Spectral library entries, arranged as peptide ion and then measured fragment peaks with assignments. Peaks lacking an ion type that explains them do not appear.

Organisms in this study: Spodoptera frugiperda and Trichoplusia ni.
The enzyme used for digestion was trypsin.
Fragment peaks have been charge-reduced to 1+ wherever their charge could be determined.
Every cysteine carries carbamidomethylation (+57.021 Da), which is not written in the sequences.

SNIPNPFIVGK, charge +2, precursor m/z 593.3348
120.081,"3" "F immonium"
129.102,"3" "y1-H2O"
147.113,"1" "y1"
174.087,"4" "a2"
185.056,"7" "b2-NH3"
202.082,"79" "b2"
204.135,"5" "y2"
212.103,"12" "int. PN"
245.129,"3" "int. PF"
287.172,"2" "a3"
303.204,"4" "y3"
315.168,"5" "b3"
358.213,"6" "int. PFI"
359.172,"1" "int. NPF"
416.284,"3" "y4"
456.223,"8" "int. PNPF"
457.283,"4" "int. PFIV"
492.802,"1" "y9++"
541.314,"3" "y10-NH3++"
569.311,"10" "int. PNPFI"
660.409,"33" "y6"
774.456,"7" "y7"
871.505,"100" "y8"
984.588,"5" "y9"
How sure: 0.99

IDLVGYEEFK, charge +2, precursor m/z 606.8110
129.103,"2" "y1-H2O"
130.087,"1" "y1-NH3"
136.076,"2" "Y immonium"
147.113,"3" "y1"
185.165,"9" "int. LV-CO"
201.124,"15" "a2"
213.160,"3" "int. LV"
221.093,"4" "int. GY"
229.119,"37" "b2"
259.093,"4" "int. EE"
276.171,"2" "y2-H2O"
293.113,"2" "int. YE"
294.182,"16" "y2"
314.208,"2" "a3"
328.187,"2" "int. DLV"
342.203,"25" "b3"
350.135,"5" "int. GYE"
385.208,"2" "int. DLVG"
405.213,"7" "y3-H2O"
406.161,"1" "int. EEF"
422.156,"2" "int. YEE"
423.224,"8" "y3"
449.203,"2" "int. VGYE"
479.178,"7" "int. GYEE"
534.256,"3" "y4-H2O"
552.267,"9" "y4"
697.319,"1" "y5-H2O"
715.331,"10" "y5"
754.340,"2" "y6-H2O"
772.352,"100" "y6"
871.421,"53" "y7"
984.505,"37" "y8"
1082.511,"1" "y9-NH3"
1099.532,"40" "y9"
How sure: 0.99